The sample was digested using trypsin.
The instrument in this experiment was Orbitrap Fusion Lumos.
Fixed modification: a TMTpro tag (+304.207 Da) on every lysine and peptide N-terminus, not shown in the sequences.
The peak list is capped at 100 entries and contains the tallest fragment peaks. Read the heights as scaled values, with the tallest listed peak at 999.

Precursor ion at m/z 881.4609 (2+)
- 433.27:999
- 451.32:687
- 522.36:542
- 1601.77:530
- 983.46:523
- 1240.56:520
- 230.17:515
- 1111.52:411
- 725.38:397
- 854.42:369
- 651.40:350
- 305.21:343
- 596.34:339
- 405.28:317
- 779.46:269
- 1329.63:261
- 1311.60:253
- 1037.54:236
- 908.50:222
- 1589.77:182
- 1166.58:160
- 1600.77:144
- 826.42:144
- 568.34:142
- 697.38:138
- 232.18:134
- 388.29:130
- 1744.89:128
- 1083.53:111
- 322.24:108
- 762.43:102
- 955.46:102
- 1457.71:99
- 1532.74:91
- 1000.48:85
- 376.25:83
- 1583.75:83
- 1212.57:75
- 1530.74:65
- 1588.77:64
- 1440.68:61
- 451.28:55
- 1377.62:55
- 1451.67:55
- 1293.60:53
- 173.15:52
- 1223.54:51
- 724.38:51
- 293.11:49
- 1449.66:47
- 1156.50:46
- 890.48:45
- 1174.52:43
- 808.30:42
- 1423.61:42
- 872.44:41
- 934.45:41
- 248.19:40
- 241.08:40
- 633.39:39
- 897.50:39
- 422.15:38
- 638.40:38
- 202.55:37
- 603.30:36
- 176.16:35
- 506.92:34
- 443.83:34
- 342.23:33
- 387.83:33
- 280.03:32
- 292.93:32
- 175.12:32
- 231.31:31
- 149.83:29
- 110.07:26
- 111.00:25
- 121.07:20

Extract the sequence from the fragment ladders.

Precursor at m/z 881.4609 and 2+, hence neutral mass 1760.907 Da.

For the y series, read from the C-terminus and start from water plus a proton (19.018):
y1 451.32: +432.30 = K(+304.21)
y2 522.36: +71.04 = A
y3 651.40: +129.04 = E
y4 779.46: +128.06 = Q
y5 908.50: +129.04 = E
y6 1037.54: +129.04 = E
y7 1166.58: +129.04 = E
y8 1329.63: +163.05 = Y
Between the last y ion and the whole peptide (MH+): 432.28 = Q with the terminal +304.21

b series read N-terminus first; origin at a proton (1.007):
b1 433.27: +432.26 = Q with the terminal +304.21
b2 596.34: +163.07 = Y
b3 725.38: +129.04 = E
b4 854.42: +129.04 = E
b5 983.46: +129.04 = E
b6 1111.52: +128.06 = Q
b7 1240.56: +129.04 = E
b8 1311.60: +71.04 = A
The last b ion falls 432.30 short of MH+ minus water, which corresponds to K(+304.21)

The spectrum matches QYEEEQEAK, whose calculated mass is 1760.908 Da.

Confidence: 0.99
Fragment assignments: 293.11 YE internal | 305.21 whole tag | 405.28 a1 | 422.15 YEE internal | 433.27 b1 | 451.32 y1 | 522.36 y2 | 568.34 a2 | 596.34 b2 | 633.39 y3-H2O | 651.40 y3 | 697.38 a3 | 725.38 b3 | 762.43 y4-NH3 | 779.46 y4 | 826.42 a4 | 854.42 b4 | 890.48 y5-H2O | 908.50 y5 | 955.46 a5 | 983.46 b5 | 1037.54 y6 | 1083.53 a6 | 1111.52 b6 | 1166.58 y7 | 1212.57 a7 | 1223.54 b7-NH3 | 1240.56 b7 | 1311.60 b8 | 1329.63 y8